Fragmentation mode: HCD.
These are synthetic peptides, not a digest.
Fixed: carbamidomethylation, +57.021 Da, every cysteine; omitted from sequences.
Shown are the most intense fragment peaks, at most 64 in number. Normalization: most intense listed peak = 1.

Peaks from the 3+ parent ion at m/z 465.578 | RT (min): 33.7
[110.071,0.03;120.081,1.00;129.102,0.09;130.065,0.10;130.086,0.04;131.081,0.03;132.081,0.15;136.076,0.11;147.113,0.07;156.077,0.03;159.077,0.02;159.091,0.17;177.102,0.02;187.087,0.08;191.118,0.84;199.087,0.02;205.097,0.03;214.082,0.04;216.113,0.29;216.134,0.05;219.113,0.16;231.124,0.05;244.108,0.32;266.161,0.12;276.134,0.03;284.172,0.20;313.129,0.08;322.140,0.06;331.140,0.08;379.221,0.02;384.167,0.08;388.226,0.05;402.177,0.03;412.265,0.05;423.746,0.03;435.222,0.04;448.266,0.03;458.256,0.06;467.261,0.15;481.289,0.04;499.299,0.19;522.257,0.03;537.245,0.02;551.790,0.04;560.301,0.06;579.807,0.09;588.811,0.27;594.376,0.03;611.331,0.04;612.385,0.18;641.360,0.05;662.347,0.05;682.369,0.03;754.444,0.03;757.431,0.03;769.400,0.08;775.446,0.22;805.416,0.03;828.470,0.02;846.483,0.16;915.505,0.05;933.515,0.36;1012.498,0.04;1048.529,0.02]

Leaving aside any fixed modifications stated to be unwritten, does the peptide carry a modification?
No, there is none to report.

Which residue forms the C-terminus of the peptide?
Lysine (K).

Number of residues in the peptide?
A total of 12 residues.

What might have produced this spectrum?
AFGWSAYLSKHK
Confidence: almost certain, 99%

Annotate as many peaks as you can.
imm. H	110.071
imm. F	120.081
y1-H2O	129.102
y1-NH3	130.086
internal SA-CO	131.081
imm. Y	136.076
y1	147.113
internal SA	159.077
imm. W	159.091
internal FG-CO	177.102
a2	191.118
internal FG	205.097
internal GW-CO	216.113
internal SK	216.134
b2	219.113
internal GW	244.108
y2-H2O	266.161
b3	276.134
y2	284.172
internal GWS-H2O	313.129
internal SAY	322.140
internal GWS	331.140
y6-H2O++	379.221
y6++	388.226
internal GWSA	402.177
y3	412.265
y7++	423.746
internal SAYL	435.222
y8-H2O++	458.256
y8++	467.261
y4-H2O	481.289
y4	499.299
y9-NH3++	551.790
y9++	560.301
y10-H2O++	579.807
y10++	588.811
y5-H2O	594.376
y5	612.385
y11++	662.347
y6-H2O	757.431
y6	775.446
y7-H2O	828.470
y7	846.483
y8-H2O	915.505
y8	933.515

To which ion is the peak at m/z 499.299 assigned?
The ion observed at m/z 499.299 is y4. It represents the last 4 residues (SKHK), charge 1+.